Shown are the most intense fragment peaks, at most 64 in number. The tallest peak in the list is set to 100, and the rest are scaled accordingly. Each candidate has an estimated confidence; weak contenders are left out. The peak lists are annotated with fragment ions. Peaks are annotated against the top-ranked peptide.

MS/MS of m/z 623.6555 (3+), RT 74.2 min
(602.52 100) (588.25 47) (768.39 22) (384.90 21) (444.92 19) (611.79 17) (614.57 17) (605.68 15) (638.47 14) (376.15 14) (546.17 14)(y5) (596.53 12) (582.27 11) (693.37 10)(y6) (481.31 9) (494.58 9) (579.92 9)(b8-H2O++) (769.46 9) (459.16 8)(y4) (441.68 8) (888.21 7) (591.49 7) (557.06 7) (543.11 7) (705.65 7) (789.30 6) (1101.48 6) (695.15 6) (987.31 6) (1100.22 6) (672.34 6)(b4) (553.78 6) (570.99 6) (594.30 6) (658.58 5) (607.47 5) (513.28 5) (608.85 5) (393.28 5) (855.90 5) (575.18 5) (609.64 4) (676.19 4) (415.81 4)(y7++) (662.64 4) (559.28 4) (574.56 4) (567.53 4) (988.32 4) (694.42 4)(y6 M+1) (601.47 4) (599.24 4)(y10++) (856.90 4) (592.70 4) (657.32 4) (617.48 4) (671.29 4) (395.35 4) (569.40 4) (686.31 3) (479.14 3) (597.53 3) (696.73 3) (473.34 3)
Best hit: (tmt)-TVLEM(ox)YGHFSGINR (90%)
Modifications: a TMT 6/10/11-plex tag on the N-terminus and oxidation on M5 | Calculated mass: 1867.9454 Da | Intensity explained: 10% | Bond coverage: 5 of 13 | Residues whose order the peaks leave open: T1-E4, M5-G7, G11-R14

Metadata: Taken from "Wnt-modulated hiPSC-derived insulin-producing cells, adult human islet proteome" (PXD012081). The sample analysed here came from Homo sapiens. The sample: run type: fraction series; material: hiPSC-derived pancreatic endocrine cells and adult pancreatic islets (mixed in TMT pool); extract: basic pH reversed-phase peptide fraction. Digest: trypsin. Acquired on Orbitrap Fusion with CID. Low-resolution MS/MS; allow 0.5 m/z on fragment masses.